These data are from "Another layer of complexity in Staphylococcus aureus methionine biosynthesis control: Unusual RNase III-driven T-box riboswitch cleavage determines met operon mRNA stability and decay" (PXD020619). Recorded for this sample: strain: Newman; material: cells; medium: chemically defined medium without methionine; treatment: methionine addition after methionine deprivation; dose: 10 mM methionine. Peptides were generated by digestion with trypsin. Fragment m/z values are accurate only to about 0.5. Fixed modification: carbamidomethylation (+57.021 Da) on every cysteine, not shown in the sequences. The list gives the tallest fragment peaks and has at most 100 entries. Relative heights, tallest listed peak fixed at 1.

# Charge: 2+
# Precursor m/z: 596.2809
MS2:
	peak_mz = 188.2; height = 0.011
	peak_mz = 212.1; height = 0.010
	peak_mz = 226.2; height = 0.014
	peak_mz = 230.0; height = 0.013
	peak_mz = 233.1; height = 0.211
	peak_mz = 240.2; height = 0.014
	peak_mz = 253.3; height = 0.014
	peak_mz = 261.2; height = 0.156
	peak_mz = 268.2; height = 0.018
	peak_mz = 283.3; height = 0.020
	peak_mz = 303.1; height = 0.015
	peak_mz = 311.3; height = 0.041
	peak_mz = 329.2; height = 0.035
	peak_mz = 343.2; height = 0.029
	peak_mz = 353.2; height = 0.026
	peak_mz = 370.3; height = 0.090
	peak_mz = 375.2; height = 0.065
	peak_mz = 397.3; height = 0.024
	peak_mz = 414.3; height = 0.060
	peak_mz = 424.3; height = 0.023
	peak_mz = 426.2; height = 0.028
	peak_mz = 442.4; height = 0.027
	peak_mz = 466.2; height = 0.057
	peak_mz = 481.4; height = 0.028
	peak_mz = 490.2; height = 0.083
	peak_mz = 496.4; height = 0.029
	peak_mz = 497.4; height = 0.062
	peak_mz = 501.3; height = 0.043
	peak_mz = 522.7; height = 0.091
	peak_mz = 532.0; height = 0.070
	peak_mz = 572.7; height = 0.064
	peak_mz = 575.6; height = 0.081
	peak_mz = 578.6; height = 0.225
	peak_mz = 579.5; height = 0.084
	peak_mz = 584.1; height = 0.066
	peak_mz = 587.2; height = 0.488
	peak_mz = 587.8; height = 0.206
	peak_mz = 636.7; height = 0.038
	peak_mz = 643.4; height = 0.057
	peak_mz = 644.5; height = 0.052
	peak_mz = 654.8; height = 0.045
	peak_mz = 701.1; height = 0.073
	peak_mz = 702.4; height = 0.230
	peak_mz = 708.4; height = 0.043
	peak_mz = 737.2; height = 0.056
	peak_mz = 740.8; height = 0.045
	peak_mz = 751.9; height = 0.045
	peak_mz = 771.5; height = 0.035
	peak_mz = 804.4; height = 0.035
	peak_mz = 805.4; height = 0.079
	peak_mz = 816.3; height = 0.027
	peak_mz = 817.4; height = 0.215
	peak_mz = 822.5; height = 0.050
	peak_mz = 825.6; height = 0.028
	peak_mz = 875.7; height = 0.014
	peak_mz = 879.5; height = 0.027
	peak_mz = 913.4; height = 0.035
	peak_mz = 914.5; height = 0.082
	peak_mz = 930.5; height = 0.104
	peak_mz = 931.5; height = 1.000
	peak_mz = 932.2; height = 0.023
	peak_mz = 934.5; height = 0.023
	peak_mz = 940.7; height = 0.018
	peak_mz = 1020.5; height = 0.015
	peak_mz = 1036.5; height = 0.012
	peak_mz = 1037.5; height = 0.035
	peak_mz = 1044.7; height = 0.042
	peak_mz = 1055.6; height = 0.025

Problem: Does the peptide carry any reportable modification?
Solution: Yes, it carries a heavy SILAC label on K10.

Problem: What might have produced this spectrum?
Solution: FLNDSNMSQK(+8), probability 0.99

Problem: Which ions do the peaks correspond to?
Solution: 283.3 [y2], 370.3 [y3], 501.3 [y4], 702.4 [y6], 817.4 [y7], 931.5 [y8], 522.7 [y9 2+], 261.2 [b2], 375.2 [b3], 490.2 [b4], 822.5 [b7], 1037.5 [b9], 353.2 [y3-NH3], 913.4 [y8-H2O], 914.5 [y8-NH3], 804.4 [b7-H2O], 805.4 [b7-NH3], 233.1 [a2], 587.2 [precursor-H2O 2+]

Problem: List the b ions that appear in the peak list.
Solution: b2, b3, b4, b7 and b9.

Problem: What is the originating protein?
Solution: Phage cI-like repressor (NWMN_1921, A0A0H3KDZ7), residues 16 to 25.

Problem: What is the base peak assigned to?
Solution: At m/z 931.5 the ion is y8, which denotes the last 8 residues (NDSNMSQK), charge 1+.